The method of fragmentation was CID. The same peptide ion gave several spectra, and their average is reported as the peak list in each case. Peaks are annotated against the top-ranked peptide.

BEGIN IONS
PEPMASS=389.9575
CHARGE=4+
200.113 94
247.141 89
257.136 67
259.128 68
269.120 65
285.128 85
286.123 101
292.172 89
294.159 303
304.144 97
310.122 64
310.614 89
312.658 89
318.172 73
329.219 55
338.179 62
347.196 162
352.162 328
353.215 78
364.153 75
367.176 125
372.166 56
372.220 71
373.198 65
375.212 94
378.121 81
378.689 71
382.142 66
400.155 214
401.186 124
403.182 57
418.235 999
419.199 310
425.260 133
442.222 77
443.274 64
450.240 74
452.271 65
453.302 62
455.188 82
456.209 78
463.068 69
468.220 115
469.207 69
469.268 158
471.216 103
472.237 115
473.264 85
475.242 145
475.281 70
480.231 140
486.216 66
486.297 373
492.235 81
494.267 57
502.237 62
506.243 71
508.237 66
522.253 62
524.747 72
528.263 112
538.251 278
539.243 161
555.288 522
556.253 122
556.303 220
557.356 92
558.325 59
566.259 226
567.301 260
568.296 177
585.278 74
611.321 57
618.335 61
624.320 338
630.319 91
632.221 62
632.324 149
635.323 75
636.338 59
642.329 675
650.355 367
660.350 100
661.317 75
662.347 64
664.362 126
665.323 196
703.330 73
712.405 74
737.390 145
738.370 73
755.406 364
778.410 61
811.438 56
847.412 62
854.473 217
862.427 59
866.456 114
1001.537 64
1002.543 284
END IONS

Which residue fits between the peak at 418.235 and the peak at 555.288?
The separation is 137.053, consistent with histidine (H) at residue mass 137.059.

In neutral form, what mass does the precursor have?
From (m/z − 1.00728) × 4 we get 1555.801 Da.

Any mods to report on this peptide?
Negative.

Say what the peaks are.
y3 (347.20), y4 (418.24), y5 (555.29), y6 (642.33), y7 (755.41), y8 (854.47), y9 (1001.54), b4 (419.20), b5 (556.25), b6 (703.33), b6++ (352.16), y2-NH3 (259.13), y6-H2O (624.32), y6-H2O++ (312.66), y7-H2O (737.39), y7-NH3 (738.37), b4-H2O (401.19), b5-H2O (538.25), b12-H2O++ (632.32), a5 (528.26), internal-LSH (338.18), internal-SHF (372.17), internal-PSHF (469.21), internal-PPSHF (566.26), internal-PPSHFV (665.32)

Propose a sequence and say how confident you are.
1) HPPSHFVLSHAATR [99%]

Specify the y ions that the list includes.
y3, y4, y5, y6, y7, y8 and y9.